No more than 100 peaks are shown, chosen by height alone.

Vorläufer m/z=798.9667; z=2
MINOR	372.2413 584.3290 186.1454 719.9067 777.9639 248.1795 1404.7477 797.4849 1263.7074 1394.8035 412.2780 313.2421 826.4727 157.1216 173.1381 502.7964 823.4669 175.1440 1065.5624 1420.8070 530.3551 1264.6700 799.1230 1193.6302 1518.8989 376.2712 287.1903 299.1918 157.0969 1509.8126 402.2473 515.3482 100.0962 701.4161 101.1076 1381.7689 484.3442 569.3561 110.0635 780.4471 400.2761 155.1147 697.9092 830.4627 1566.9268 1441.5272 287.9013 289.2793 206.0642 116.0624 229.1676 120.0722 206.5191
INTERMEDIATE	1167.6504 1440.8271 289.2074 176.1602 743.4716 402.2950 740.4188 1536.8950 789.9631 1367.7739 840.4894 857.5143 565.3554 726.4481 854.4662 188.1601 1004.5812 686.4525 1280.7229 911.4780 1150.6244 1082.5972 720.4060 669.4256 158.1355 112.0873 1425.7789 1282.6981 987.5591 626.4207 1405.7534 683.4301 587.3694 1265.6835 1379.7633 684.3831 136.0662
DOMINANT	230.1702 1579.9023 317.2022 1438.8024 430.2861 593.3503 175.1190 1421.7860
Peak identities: 175.1190: y1 +R, 686.4525: y4 +PGK(tmt), 743.4716: y5 +G, 372.2413: y5^2, 857.5143: y6 +N, 1004.5812: y7 +F, 502.7964: y7^2, 1167.6504: y8 +Y, 584.3290: y8^2, 1280.7229: y9 +L, 317.2022: b1 +(tmt)-S, 430.2861: b2 +L, 593.3503: b3 +Y, 740.4188: b4 +F, 854.4662: b5 +N, 911.4780: b6 +G, 1065.5624: b8 +PG, 515.3482: y2-NH3, 669.4256: y4-NH3, 726.4481: y5-NH3, 840.4894: y6-NH3, 987.5591: y7-NH3, 1150.6244: y8-NH3, 1263.7074: y9-NH3, 412.2780: b2-H2O, 289.2074: a1, 402.2950: a2, 565.3554: a3, 826.4727: a5, 789.9631: prec-H2O^2, 112.0873: imm(R-NH3), 230.1702: cleaved tag
Putative peptide: (tmt)-SLYFNGPGK(tmt)R - high
Elemental formula: C68[13C]8H119N17[15N]2O18
Monoisotopic mass: 1595.9190 Da
Error: -0.1 ppm
Share of listed intensity explained: 58%
Source protein: Reelin (RELN, P78509)
Residues whose order the peaks leave open: P7-G8

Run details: Species: Homo sapiens. The sample: material: secretome (cell culture supernatant). The enzyme used for digestion was trypsin. Measurements were performed with Q Exactive as the instrument.